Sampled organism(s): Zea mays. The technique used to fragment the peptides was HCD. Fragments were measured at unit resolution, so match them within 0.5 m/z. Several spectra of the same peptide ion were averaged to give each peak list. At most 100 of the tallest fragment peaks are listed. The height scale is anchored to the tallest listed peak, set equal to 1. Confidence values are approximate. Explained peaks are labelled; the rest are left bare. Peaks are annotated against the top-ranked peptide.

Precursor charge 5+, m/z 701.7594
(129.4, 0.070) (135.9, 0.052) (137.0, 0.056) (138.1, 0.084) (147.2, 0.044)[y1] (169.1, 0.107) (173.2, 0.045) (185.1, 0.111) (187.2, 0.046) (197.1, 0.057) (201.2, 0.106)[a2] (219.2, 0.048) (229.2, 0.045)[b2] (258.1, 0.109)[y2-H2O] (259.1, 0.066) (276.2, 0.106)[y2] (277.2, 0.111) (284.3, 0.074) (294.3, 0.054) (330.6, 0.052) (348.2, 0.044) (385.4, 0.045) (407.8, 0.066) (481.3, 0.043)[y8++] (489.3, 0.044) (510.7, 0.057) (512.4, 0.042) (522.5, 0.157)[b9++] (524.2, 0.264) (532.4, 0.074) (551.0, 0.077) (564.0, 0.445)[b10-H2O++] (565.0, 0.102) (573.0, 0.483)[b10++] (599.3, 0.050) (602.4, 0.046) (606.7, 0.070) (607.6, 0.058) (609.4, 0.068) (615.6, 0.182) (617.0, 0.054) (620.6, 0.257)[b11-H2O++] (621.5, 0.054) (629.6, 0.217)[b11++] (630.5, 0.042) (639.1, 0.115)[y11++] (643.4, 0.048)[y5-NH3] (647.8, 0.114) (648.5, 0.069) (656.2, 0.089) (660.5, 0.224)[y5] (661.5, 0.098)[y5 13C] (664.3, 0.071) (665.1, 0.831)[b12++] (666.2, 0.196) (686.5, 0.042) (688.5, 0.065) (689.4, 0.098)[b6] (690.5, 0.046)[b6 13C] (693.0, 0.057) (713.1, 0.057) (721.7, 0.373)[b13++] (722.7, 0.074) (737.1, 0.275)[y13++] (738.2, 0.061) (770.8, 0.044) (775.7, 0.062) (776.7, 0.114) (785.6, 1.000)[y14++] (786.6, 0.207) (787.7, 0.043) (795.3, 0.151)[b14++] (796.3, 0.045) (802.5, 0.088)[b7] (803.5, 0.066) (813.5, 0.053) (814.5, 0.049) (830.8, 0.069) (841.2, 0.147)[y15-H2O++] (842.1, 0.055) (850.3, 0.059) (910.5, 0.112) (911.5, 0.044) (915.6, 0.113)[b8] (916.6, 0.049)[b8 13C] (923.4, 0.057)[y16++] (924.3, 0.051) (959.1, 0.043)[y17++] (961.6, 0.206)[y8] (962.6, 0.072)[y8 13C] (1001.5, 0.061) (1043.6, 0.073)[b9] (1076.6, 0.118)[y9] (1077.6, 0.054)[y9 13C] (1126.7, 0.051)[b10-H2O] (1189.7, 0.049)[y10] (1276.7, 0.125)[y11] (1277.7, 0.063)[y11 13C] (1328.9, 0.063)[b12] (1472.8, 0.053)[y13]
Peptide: DIVHSHILQTIALFAM(ox)EPPVSLDGEDIRDEK
Conf.: firm
PTMs: oxidation on M16
Formula: C154H246N40O51S
Theoretical neutral mass: 3503.7606 Da
Explained intensity: 60%
Order not shown by the fragments: D1-I2, V3-H6, M16-E17, P19-V20, G24-D26, I27-D29